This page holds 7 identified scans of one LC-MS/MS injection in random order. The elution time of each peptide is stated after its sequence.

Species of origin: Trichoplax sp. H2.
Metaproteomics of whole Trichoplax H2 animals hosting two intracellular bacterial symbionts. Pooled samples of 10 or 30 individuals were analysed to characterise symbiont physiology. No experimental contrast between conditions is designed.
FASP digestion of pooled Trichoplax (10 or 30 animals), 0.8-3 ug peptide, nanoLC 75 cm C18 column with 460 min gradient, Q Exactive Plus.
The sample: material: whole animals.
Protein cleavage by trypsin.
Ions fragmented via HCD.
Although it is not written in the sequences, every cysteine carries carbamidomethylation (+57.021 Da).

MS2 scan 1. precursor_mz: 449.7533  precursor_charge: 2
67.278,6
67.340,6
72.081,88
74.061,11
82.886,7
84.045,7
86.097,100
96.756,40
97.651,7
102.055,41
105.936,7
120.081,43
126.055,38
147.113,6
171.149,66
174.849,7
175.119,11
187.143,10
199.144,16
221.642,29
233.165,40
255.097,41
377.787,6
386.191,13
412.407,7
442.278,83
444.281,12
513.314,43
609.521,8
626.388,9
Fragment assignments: 74.061 imm. T | 84.045 imm. E-H2O | 86.097 imm. L/I | 102.055 imm. E | 175.119 y1+ | 221.642 y4++ | 255.097 b2-H2O+ | 386.191 b3+ | 442.278 y4+ | 513.314 y5+ | 626.388 y6+
Top hit: [Acetyl]-TEIAPGIR (99%)
tR = 215.2 min

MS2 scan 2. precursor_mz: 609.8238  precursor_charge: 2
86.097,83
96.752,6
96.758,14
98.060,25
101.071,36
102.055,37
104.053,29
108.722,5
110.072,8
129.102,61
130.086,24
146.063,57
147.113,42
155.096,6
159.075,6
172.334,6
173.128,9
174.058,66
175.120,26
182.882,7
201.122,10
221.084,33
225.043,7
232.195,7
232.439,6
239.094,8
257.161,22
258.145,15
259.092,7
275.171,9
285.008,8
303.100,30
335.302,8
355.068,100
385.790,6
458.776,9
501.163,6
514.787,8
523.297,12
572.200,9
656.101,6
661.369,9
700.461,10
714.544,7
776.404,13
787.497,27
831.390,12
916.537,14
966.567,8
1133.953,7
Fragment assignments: 86.097 imm. L/I | 101.071 imm. Q | 102.055 imm. E | 104.053 imm. M | 129.102 y1-H2O+ | 130.086 y1-NH3+ | 146.063 a1+ | 147.113 y1+ | 159.075 internal SA | 174.058 b1+ | 257.161 y2-H2O+ | 258.145 y2-NH3+ | 259.092 internal EE | 275.171 y2+ | 303.100 b2+ | 458.776 y8++ | 501.163 b4-H2O+ | 514.787 y9-NH3++ | 523.297 y9++ | 572.200 b5-H2O+ | 787.497 y7+ | 831.390 b7+ | 916.537 y8+
Top hit: [Acetyl]-MEESAKLIQK (99%)
tR = 312.5 min

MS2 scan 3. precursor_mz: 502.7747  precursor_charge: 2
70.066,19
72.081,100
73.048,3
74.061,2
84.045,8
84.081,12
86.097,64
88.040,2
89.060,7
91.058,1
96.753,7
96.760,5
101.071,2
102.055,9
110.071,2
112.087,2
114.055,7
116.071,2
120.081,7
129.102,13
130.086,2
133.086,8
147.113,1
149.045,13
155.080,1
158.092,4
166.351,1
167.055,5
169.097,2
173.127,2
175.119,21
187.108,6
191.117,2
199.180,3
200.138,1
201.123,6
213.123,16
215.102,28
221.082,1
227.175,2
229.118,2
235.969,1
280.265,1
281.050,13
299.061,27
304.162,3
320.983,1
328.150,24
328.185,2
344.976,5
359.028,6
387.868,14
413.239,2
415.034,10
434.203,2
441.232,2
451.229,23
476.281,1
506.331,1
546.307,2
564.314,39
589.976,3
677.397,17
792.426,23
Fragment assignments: 72.081 imm. V | 84.045 imm. E-H2O | 86.097 imm. L/I | 88.040 imm. D | 102.055 imm. E | 112.087 imm. R-NH3 | 114.055 b1+ | 120.081 imm. F | 158.092 y1-NH3+ | 175.119 y1+ | 187.108 internal VD-CO | 199.180 internal II-CO | 201.123 internal DI-CO | 213.123 b2+ | 215.102 internal VD | 227.175 internal II | 229.118 internal DI | 304.162 y2+ | 328.150 b3+ | 328.185 internal VDI | 413.239 a4+ | 434.203 y3-NH3+ | 441.232 b4+ | 451.229 y3+ | 546.307 y4-H2O+ | 564.314 y4+ | 677.397 y5+ | 792.426 y6+
Top hit: [Acetyl]-AVDIIFER (99%)
tR = 370.1 min

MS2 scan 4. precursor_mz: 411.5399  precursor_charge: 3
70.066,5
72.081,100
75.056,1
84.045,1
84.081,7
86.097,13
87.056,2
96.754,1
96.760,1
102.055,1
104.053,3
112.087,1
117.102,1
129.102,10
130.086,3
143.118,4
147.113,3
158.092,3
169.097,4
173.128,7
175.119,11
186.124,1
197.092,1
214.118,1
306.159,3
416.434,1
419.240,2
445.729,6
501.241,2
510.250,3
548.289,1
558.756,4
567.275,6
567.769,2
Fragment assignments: 72.081 imm. V | 84.045 imm. E-H2O | 86.097 imm. L/I | 87.056 imm. N | 102.055 imm. E | 104.053 imm. M | 112.087 imm. R-NH3 | 158.092 y1-NH3+ | 175.119 y1+ | 186.124 a2+ | 197.092 b2-NH3+ | 214.118 b2+ | 306.159 y2+ | 419.240 y3+ | 445.729 y7++ | 501.241 y8-H2O++ | 510.250 y8++ | 548.289 y4+ | 558.756 y9-NH3++ | 567.275 y9++
Top hit: VNEARDELMR (99%)
tR = 329.0 min

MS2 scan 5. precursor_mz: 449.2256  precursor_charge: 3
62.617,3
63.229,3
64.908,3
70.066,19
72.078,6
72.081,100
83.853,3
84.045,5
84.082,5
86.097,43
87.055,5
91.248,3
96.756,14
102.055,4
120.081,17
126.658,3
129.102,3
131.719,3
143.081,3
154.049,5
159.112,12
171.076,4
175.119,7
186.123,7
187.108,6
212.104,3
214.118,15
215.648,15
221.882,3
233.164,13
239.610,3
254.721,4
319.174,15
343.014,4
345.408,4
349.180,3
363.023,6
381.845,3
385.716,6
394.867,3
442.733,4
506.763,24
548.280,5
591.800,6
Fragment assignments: 70.066 imm. P | 72.081 imm. V | 84.045 imm. Q-NH3 | 87.055 imm. N | 159.112 a2+ | 175.119 y1+ | 187.108 b2+ | 212.104 internal NP | 215.648 y3++ | 385.716 y6++ | 442.733 y7++ | 506.763 y9++
Top hit: VSM[Oxidation]GANPQDVRR (98%)
tR = 280.5 min

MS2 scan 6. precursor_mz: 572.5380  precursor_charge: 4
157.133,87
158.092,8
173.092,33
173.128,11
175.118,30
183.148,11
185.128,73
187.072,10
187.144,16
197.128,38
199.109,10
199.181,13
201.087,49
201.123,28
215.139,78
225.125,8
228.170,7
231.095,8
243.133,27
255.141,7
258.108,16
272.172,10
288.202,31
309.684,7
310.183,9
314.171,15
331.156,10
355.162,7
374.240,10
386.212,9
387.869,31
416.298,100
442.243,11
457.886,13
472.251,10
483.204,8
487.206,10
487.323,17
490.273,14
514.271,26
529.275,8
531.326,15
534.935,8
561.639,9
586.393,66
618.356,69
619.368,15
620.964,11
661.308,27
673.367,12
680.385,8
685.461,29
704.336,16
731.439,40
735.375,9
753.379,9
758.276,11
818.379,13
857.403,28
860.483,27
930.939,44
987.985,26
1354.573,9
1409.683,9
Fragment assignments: 157.133 a2+ | 185.128 b2+ | 309.684 y5++ | 314.171 b3+ | 416.298 y3+ | 472.251 internal SDIR | 531.326 y4+ | 618.356 y5+ | 620.964 y16+++ | 731.439 y6+ | 735.375 y13++ | 857.403 y15++ | 860.483 y7+ | 930.939 y16++
Top hit: IAEIFDENHDGSVEISDIRK (99%)
Probable second peptide in the scan: GRIDFDNNTVVLGGIK, 3+, precursor 573.31. Ions: 374.240 y4+ | 442.243 b4+ | 487.323 y5+ | 586.393 y6+ | 685.461 y7+ | 704.336 b6+ | 818.379 b7+
tR = 375.9 min

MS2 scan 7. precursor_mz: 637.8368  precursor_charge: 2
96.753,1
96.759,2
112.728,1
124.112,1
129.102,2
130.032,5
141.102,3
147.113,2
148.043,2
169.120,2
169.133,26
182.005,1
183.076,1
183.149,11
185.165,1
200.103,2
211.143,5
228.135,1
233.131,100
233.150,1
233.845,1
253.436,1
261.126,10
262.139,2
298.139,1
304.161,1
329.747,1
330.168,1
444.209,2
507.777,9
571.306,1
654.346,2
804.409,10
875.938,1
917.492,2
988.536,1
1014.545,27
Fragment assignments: 129.102 y1-H2O+ | 147.113 y1+ | 183.149 internal IP-CO | 211.143 internal IP | 228.135 internal NL | 233.131 a2+ | 261.126 b2+ | 262.139 y2+ | 330.168 internal ISE | 444.209 internal ISEN | 507.777 y9++ | 571.306 y5-NH3+ | 654.346 internal PISENL | 804.409 y7+ | 917.492 y8+ | 1014.545 y9+
Top hit: M[Oxidation]IPISENLVDK (99%)
tR = 315.3 min